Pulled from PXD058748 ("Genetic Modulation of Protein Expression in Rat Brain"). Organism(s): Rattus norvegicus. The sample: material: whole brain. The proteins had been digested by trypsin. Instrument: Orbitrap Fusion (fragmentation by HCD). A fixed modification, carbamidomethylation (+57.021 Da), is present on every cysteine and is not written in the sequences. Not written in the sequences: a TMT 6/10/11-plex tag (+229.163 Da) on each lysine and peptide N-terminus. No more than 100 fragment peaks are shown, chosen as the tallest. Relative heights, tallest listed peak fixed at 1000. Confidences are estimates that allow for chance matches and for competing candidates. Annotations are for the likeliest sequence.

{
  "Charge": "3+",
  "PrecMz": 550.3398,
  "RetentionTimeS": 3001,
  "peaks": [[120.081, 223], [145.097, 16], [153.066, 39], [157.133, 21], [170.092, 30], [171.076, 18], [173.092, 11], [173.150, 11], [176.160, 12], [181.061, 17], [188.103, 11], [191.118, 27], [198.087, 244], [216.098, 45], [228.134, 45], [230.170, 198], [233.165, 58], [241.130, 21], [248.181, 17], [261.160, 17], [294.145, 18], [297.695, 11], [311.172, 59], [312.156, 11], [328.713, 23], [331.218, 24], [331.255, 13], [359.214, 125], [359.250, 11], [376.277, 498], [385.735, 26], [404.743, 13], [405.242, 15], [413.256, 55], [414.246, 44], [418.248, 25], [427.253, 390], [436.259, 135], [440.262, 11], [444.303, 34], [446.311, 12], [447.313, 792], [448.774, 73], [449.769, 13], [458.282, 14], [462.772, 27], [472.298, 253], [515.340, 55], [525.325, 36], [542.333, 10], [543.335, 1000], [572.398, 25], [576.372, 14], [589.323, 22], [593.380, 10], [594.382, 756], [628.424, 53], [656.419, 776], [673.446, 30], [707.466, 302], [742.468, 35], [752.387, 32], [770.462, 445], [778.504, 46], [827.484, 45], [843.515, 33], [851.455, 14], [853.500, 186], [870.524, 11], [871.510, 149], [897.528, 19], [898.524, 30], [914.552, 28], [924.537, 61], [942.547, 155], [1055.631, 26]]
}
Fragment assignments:
376.277  y1 +K
447.313  y2 +A
594.382  y3 +F
297.695  y3++
707.466  y4 +L
778.504  y5 +A
359.214  b1 +E
472.298  b2 +L
543.335  b3 +A
656.419  b4 +L
770.462  b5 +N
871.510  b6 +T
942.547  b7 +A
1055.631  b8 +L
359.250  y1-NH3
576.372  y3-H2O
525.325  b3-H2O
853.500  b6-H2O
924.537  b7-H2O
331.218  a1
444.303  a2
515.340  a3
628.424  a4
742.468  a5
843.515  a6
914.552  a7
145.097  internal TA-CO
173.092  internal TA
188.103  internal NT-CO
198.087  internal NT-H2O
216.098  internal NT
228.134  internal LN
233.165  internal LF-CO
261.160  internal LF
120.081  Imm-F
230.170  tag ion
Potential peptides:
  ELALNTALFAK | 99%
Modifications: only the fixed ones | Elemental formula: C71[13C]8H131N15[15N]2O20 | Theoretical neutral mass: 1647.9965 Da | Precursor error: +0.6 ppm | Source protein: Sorting nexin-1 (Snx1, Q99N27) | Species: Rattus norvegicus | Order not fixed by the main ion series: none